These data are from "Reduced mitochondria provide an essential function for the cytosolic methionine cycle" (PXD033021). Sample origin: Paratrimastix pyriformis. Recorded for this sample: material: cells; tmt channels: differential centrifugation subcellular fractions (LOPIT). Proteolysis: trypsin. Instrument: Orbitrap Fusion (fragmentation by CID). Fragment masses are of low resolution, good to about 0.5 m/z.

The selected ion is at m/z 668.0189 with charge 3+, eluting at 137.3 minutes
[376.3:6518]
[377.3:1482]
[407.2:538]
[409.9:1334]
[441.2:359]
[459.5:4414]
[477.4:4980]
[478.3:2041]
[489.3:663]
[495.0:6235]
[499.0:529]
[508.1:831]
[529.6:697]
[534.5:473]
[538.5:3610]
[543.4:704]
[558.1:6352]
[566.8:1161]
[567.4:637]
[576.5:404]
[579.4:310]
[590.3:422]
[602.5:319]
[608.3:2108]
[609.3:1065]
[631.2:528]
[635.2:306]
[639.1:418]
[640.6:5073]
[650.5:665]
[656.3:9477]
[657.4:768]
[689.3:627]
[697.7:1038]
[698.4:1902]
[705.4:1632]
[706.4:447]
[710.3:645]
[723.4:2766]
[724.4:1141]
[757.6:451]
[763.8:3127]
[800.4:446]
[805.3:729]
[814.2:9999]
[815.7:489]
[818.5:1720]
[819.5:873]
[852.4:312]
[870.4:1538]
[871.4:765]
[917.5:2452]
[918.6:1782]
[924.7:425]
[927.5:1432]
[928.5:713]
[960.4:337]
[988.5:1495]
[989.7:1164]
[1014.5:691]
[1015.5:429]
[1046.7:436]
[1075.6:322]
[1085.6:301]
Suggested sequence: (+229.16)-GSMAELVASGFDMTK(+229.16)
P(correct): 99%
Elemental formula: C81[13C]8H146N18[15N]2O27S2
Precursor error: +1.6 ppm
Backbone bonds with an ion: 9 of 14
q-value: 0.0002
Taxon: Paratrimastix pyriformis
Fragment assignments: 376.3 [y1], 477.4 [y2], 608.3 [y3], 723.4 [y4], 870.4 [y5], 927.5 [y6], 1014.5 [y7], 508.1 [y7^2], 1085.6 [y8], 543.4 [y8^2], 818.5 [b6], 409.9 [b6^2], 917.5 [b7], 459.5 [b7^2], 988.5 [b8], 495.0 [b8^2], 1075.6 [b9], 538.5 [b9^2], 566.8 [b10^2], 640.6 [b11^2], 697.7 [b12^2], 763.8 [b13^2], 814.2 [b14^2], 590.3 [y3-18], 800.4 [b6-18], 558.1 [b10-18^2], 705.4 [b5 or y4-18], 377.3 [y1 isotope], 478.3 [y2 isotope], 609.3 [y3 isotope], 724.4 [y4 isotope], 819.5 [b6 isotope], 871.4 [y5 isotope], 918.6 [b7 isotope], 928.5 [y6 isotope], 1015.5 [y7 isotope]